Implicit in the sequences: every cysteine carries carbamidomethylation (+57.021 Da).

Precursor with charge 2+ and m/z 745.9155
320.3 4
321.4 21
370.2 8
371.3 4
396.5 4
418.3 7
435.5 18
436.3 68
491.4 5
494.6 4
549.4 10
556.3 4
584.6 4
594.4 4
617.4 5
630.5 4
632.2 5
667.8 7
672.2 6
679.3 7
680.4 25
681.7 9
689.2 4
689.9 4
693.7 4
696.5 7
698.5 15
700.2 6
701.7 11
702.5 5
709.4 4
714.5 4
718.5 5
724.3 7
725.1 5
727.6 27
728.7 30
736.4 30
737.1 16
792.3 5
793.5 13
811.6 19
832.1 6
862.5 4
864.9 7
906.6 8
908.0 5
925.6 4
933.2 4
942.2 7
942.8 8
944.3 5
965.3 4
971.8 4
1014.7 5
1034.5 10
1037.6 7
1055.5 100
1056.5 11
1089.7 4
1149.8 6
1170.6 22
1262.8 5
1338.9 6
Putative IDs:
1. DLLDQILMLDPAK[Label:13C(6)] (confidence 99%)
PTMs: a heavy SILAC label on K13
Chemical formula: C60[13C]6H113N15O21S
Monoisotopic mass: 1489.8157 Da
Precursor error: +0.5 ppm
Share of listed intensity explained: 55%
Cleavages seen: 10 of 12
Neutral mass: 1489.816 Da
Order not shown by the fragments: D1-L2, P11-A12
Interpreted peaks: 321.4: y3, 418.3: y4-H2O, 436.3: y4, 549.4: y5, 680.4: y6 or b6-H2O, 698.5: b6, 737.1: parent-H2O²⁺, 793.5: y7, 811.6: b7, 906.6: y8, 925.6: b8-NH3, 942.8: b8, 1034.5: y9, 1037.6: b9-H2O, 1055.5: b9, 1056.5: b9 iso1, 1149.8: y10, 1170.6: b10, 1262.8: y11, 1338.9: b12

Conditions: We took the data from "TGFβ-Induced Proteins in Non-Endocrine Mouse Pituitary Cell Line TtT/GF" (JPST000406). The analysed material came from Mus musculus. Recorded for this sample: strain: TtT/GF; material: cultured cells; silac mix: vehicle (light) and TGFβ (heavy); fraction: fraction 1. Peptides were produced with trypsin as the protease. The instrument used was LTQ Orbitrap. Expect fragment mass errors of up to 0.5 m/z.